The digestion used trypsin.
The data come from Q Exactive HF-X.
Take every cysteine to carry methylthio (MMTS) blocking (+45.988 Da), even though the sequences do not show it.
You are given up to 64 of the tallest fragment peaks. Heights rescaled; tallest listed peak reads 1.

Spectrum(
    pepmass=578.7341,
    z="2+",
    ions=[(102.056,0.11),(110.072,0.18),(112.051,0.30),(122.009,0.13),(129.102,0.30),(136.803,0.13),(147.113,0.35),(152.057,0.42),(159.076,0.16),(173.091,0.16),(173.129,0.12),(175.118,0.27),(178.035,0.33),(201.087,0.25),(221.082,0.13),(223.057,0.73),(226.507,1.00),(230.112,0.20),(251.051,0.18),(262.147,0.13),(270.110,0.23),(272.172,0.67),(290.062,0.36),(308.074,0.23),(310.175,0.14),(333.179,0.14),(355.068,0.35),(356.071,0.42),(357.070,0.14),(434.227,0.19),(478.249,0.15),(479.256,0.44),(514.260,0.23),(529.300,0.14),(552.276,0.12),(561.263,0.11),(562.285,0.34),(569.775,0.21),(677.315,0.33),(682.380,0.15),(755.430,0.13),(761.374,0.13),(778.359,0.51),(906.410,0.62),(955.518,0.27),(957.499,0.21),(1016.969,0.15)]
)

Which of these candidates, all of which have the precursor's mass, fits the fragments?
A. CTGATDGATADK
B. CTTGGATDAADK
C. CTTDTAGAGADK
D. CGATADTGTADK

A, i.e. CTGATDGATADK.

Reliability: confident, 99%
Peak annotations: y1 +K (147.113) | y3 +AD (333.179) | y4 +T (434.227) | y6 +GA (562.285) | y7 +D (677.315) | y8 +T (778.359) | y10 +GA (906.410) | b2 +CT (251.051) | b3 +G (308.074) | y1-H2O (129.102) | b3-H2O (290.062) | a1 (122.009) | a2 (223.057) | internal TGA (230.112)